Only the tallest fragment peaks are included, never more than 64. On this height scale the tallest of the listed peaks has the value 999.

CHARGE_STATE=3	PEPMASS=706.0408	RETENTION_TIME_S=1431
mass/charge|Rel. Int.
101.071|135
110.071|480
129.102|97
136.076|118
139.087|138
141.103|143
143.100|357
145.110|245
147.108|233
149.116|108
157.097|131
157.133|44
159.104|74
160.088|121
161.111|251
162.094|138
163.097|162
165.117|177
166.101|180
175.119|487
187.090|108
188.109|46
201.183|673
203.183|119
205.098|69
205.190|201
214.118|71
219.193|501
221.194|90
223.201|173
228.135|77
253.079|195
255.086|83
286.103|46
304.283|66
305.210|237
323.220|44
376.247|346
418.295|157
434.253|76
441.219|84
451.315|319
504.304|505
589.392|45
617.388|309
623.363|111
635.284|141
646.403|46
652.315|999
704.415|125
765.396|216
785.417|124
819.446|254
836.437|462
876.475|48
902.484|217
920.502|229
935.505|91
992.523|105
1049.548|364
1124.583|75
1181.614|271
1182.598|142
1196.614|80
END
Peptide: (+304.21)-AQISDTFGGVALPNHER
Conf.: very high, 99%
Lower-ranked matches: none in contention
Chemical formula: C85[13C]7H146N27[15N]O29
Calculated monoisotopic mass: 2115.1016 Da
Intensity explained: 53%
Bonds covered: 14 of 16
Observed mass: 2115.101 Da
Annotated peaks: 101.071: imm(Q); 110.071: imm(H); 129.102: int GV-28; 157.097: int GV; 175.119: y1; 205.098: int FG; 214.118: int GGV; 228.135: int GVA; 305.210: whole tag; 376.247: b1; 441.219: y3; 504.304: b2; 589.392: a3; 617.388: b3; 635.284: y5-17; 652.315: y5; 704.415: b4; 765.396: y6; 819.446: b5; 836.437: y7; 902.484: b6-18; 920.502: b6; 935.505: y8; 992.523: y9; 1049.548: y10; 1124.583: b8; 1181.614: b9; 1196.614: y11

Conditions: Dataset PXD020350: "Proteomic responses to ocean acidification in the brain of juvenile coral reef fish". organism=Acanthochromis polyacanthus. Experimental condition: material: whole brain; time: juvenile, 5 weeks old; extract: protein, tryptic peptides, SCX fractionated; mixed channels: control and elevated CO2 (short-term, long-term, inter-generational) for sensitive and tolerant parental phenotypes. Proteolysis was carried out with trypsin. The instrument used was Q Exactive HF.